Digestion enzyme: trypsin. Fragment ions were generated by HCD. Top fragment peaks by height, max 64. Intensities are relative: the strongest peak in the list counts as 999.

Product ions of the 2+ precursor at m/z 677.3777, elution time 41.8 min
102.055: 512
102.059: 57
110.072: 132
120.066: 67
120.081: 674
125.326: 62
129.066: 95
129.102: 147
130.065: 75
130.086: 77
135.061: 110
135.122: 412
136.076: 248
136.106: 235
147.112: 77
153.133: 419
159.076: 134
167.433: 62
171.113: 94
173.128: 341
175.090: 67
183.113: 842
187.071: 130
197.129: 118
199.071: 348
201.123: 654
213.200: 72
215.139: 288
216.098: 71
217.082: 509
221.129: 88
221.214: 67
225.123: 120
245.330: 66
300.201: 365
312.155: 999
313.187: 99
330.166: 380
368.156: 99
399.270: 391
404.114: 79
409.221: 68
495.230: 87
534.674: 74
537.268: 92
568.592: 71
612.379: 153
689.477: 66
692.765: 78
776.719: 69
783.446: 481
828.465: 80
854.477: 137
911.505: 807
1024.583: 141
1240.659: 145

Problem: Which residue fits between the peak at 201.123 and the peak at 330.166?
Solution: The observed gap, 129.043, agrees with the residue mass of glutamate (E), 129.043.

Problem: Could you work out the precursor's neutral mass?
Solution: 1352.741 Da [(m/z − 1.00728) × 2].

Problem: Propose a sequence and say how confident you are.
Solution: ISELGAGNGGVVFK(+6)
Confidence: 0.99

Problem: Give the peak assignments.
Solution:
ion	m/z
imm. E	102.055
imm. F	120.081
GA internal	129.066
y1-H2O	135.122
y1-NH3	136.106
y1	153.133
LG internal	171.113
a2	173.128
b2-H2O	183.113
SE-H2O internal	199.071
b2	201.123
SE internal	217.082
y2	300.201
b3-H2O	312.155
GGVV internal	313.187
b3	330.166
y3	399.270
y6	612.379
y8	783.446
y9	854.477
y10	911.505
y11	1024.583
y13	1240.659